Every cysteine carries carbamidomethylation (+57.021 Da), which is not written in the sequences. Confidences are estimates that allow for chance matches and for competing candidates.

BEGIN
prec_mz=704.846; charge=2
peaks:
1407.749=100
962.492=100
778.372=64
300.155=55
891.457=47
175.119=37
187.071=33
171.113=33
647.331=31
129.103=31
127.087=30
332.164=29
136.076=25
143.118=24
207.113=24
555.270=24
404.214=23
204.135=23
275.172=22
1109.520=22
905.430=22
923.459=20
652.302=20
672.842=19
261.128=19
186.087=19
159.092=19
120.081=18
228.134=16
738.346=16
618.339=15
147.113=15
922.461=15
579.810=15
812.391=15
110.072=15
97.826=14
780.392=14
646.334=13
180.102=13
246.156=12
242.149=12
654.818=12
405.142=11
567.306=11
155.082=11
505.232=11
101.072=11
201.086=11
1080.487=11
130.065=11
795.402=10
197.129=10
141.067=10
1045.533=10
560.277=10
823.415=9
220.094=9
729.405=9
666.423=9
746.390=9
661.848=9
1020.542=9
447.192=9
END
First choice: GELM[Oxidation]ALCTLEAGK
Match confidence: firm, 99%
Chemical formula: C58H101N15O21S2; Cleavages seen: 10 of 12; Measured neutral mass: 1407.677 Da; Order not shown by the fragments: G1-E2, T8-L9
Fragment assignments: 129.103 y1-H2O, 147.113 y1, 187.071 b2, 204.135 y2, 275.172 y3, 300.155 b3, 332.164 int(LM[Oxidation]A), 404.214 y4, 447.192 b4, 555.270 y10++, 618.339 y6, 672.842 p-CH4SO++, 778.372 y7, 891.457 y8, 962.492 y9, 1045.533 y10-CH4SO, 1109.520 y10

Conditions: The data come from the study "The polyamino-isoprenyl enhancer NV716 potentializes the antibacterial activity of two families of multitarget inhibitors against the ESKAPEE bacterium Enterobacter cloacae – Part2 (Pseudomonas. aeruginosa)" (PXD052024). Sampled organism(s): Pseudomonas aeruginosa BWHPSA046. The sample: strain: PAO1; material: total cell lysate; extract: streptavidin enrichment of desthiobiotin-clicked proteins. Cleaved with trypsin. Acquisition instrument: Q Exactive Plus. Fragment peaks have been charge-reduced to 1+ wherever their charge could be determined.